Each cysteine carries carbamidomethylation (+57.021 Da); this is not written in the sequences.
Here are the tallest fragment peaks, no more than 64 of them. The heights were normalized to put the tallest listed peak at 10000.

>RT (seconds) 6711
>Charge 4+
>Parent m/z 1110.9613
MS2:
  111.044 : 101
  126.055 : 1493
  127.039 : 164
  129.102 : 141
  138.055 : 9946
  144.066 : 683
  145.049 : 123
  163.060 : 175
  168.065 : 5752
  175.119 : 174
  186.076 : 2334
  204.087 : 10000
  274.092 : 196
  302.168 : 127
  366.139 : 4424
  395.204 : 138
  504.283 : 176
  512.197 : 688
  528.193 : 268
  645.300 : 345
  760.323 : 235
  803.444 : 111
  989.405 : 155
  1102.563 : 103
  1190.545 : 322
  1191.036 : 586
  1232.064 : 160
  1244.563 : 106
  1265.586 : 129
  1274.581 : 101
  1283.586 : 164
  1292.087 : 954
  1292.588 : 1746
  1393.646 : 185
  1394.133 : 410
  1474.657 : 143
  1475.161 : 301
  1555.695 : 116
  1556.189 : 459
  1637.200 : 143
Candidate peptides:
1. FKLDWLGNCSGLNDDSYGYR, glycosylated (about 2061 Da of glycan, composition uncertain) (fairly high)
Observed mass: 4439.816 Da
Assignments:
HexNAc fragment: 138.055
HexNAc fragment: 144.066
HexNAc-2H2O: 168.065
y1: 175.119
HexNAc-H2O: 186.076
HexNAc: 204.087
HexHexNAc: 366.139
y3: 395.204
b4: 504.283
HexHexNAcFuc: 512.197
Hex2HexNAc: 528.193
y5: 645.300
y6: 760.323
b6: 803.444
y8: 989.405
Y0++: 1190.545
Y1++: 1292.087
Y1++ iso1: 1292.588
Y3++: 1474.657
Y3++ iso1: 1475.161

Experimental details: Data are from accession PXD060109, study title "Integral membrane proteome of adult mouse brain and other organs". organism=Mus musculus. Conditions of this sample: genotype: wild type; material: forebrain; extract: integral membrane fraction (carbonate-extracted); time: adult. The digestion used trypsin.